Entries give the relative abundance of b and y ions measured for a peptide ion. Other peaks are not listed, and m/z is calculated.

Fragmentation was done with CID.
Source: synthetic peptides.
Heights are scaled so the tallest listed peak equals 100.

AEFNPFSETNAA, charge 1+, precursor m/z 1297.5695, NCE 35
462.20	1	b4+
505.23	1	y5+
559.25	1	b5+
592.26	2	y6+
706.32	12	b6+
739.33	1	y7+
793.35	7	b7+
836.38	30	y8+
922.39	21	b8+
950.42	4	y9+
1023.44	11	b9+
1097.49	2	y10+
1137.48	22	b10+
1208.52	100	b11+
1226.53	2	y11+

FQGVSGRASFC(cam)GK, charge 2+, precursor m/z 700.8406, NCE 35
204.13	4	y2+
276.13	31	b2+
333.16	26	b3+
335.15	1	y6++
364.16	19	y3+
402.21	2	b8++
413.21	2	y7++
432.22	14	b4+
485.23	7	y9++
511.23	15	y4+
519.26	3	b5+
519.26	3	b10++
534.77	9	y10++
563.28	88	y11++
576.28	6	b6+
598.27	12	y5+
599.28	6	b11++
627.31	36	y12++
627.79	36	b12++
669.30	73	y6+
732.38	12	b7+
803.42	9	b8+
825.40	7	y7+
882.43	27	y8+
890.45	20	b9+
969.46	91	y9+
1037.52	35	b10+
1068.53	9	y10+
1125.55	100	y11+
1197.55	26	b11+
1253.61	1	y12+
1254.57	20	b12+

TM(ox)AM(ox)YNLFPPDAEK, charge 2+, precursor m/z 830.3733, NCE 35
249.09	1	b2+
276.16	1	y2+
320.13	1	b3+
347.19	2	y3+
458.74	1	y8++
462.22	1	y4+
467.16	1	b4+
559.27	3	y5+
597.30	1	y10++
630.23	2	b5+
656.33	100	y6+
706.33	1	y12++
744.27	1	b6+
779.85	1	y13++
803.39	13	y7+
857.35	5	b7+
916.48	3	y8+
1004.42	36	b8+
1030.52	5	y9+
1101.47	1	b9+
1193.58	4	y10+
1198.53	1	b10+
1313.55	2	b11+
1340.62	1	y11+
1384.59	1	b12+
1411.66	5	y12+
1513.63	1	b13+

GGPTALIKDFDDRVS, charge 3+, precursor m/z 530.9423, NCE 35
181.11	1	y3++
205.12	1	y2+
212.10	1	b3+
296.14	3	y5++
313.15	9	b4+
361.22	6	y3+
369.67	16	y6++
369.73	16	b8++
384.19	26	b5+
427.19	10	y7++
427.24	10	b9++
476.25	21	y4+
491.24	22	y8++
497.27	18	b6+
500.78	22	b10++
547.78	71	y9++
558.29	15	b11++
591.27	39	y5+
604.32	100	y10++
610.36	13	b7+
615.80	2	b12++
639.84	52	y11++
690.36	29	y12++
693.85	2	b13++
738.45	36	b8+
738.89	36	y13++
743.39	20	b14++
767.40	1	y14++
853.37	24	y7+
853.48	24	b9+
981.46	1	y8+
1000.55	1	b10+
1115.57	1	b11+
1207.63	1	y10+

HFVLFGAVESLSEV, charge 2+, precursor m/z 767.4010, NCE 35
247.13	4	y2+
285.13	5	b2+
334.16	30	y3+
384.20	15	b3+
436.24	4	b8++
447.24	9	y4+
497.29	30	b4+
500.77	4	b9++
534.28	34	y5+
544.28	12	b10++
600.82	39	b11++
644.34	72	b12++
644.36	72	b5+
663.32	52	y6+
701.38	17	b6+
708.86	60	b13++
772.41	12	b7+
833.43	3	y8+
871.48	100	b8+
890.45	27	y9+
1000.53	68	b9+
1037.52	28	y10+
1087.56	25	b10+
1150.60	22	y11+
1200.64	71	b11+
1249.67	2	y12+
1287.67	39	b12+
1416.72	2	b13+

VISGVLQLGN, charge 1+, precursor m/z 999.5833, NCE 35
300.19	1	b3+
303.17	1	y3+
357.21	2	b4+
431.22	4	y4+
456.28	7	b5+
544.31	7	y5+
569.37	15	b6+
643.38	1	y6+
697.42	44	b7+
700.40	4	y7+
787.43	15	y8+
810.51	100	b8+
867.53	32	b9+
900.51	1	y9+

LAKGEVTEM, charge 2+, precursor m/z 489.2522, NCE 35
150.06	23	y1+
185.13	8	b2+
250.15	1	b5++
279.10	10	y2+
313.22	6	b3+
350.21	3	b7++
370.24	3	b4+
380.15	26	y3+
397.19	4	y7++
414.73	47	b8++
479.22	11	y4+
499.29	14	b5+
598.36	46	b6+
608.26	1	y5+
665.28	8	y6+
699.40	45	b7+
793.38	28	y7+
828.45	100	b8+
864.41	5	y8+

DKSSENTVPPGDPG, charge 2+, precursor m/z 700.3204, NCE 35
244.13	1	b2+
288.12	1	y3+
331.16	1	b3+
345.14	1	y4+
381.67	1	b7++
418.19	1	b4+
431.20	1	b8++
442.19	1	y5+
479.73	1	b9++
528.25	1	b10++
539.25	100	y6+
547.24	1	b5+
614.28	1	b12++
638.31	2	y7+
642.81	1	y13++
661.28	1	b6+
662.80	2	b13++
739.36	1	y8+
762.33	1	b7+
853.41	1	y9+
861.39	95	b8+
958.45	1	b9+
982.45	1	y10+
1055.50	1	b10+
1069.48	1	y11+
1112.52	1	b11+
1156.51	1	y12+
1227.55	8	b12+
1284.61	1	y13+

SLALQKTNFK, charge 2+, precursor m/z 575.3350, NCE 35
201.12	19	b2+
272.16	31	b3+
294.18	7	y2+
319.19	1	y5++
321.20	1	b6++
383.22	3	y6++
385.24	8	b4+
408.22	9	y3+
428.75	1	b8++
439.76	21	y7++
475.28	100	y8++
502.28	1	b9++
509.27	29	y4+
513.30	4	b5+
531.82	8	y9++
637.37	35	y5+
641.40	2	b6+
742.45	7	b7+
765.43	43	y6+
856.49	6	b8+
878.51	29	y7+
949.55	36	y8+
1003.56	14	b9+
1062.63	1	y9+